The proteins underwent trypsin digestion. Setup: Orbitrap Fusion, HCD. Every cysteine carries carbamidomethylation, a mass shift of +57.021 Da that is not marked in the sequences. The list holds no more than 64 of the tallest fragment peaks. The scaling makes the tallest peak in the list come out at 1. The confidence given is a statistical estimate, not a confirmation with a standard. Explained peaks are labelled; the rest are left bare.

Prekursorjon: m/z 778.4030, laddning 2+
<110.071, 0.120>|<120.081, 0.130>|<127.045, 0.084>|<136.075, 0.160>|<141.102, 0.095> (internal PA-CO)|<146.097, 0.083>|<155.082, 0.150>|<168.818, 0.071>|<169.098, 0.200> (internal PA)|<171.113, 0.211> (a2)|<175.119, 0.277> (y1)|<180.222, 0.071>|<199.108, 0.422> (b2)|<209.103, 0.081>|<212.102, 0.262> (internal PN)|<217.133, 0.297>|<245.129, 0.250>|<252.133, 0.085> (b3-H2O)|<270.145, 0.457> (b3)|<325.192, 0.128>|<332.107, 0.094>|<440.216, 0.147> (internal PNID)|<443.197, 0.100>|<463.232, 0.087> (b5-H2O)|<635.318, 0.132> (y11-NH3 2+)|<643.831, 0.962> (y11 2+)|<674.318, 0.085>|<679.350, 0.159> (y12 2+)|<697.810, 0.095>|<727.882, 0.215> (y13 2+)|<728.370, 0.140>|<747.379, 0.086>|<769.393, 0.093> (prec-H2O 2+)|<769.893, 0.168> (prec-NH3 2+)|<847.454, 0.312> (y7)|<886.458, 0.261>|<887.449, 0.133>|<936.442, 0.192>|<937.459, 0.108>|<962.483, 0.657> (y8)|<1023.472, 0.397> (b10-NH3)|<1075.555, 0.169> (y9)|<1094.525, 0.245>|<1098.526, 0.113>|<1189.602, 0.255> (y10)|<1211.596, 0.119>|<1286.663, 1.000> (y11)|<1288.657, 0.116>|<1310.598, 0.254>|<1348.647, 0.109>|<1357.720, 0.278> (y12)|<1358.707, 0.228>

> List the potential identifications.
TPAPNIDTTELVER
ID confidence: 99%

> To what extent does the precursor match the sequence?
Theory gives m/z 778.4018; the error is then +1.6 ppm.

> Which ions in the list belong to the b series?
b2 and b3.

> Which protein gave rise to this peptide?
Aminopeptidase N (Anpep, P15684), residues 145 to 158; it is shared, with other genes numbering 1.

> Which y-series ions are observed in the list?
y1, y7, y8, y9, y10, y11, y12 and y13.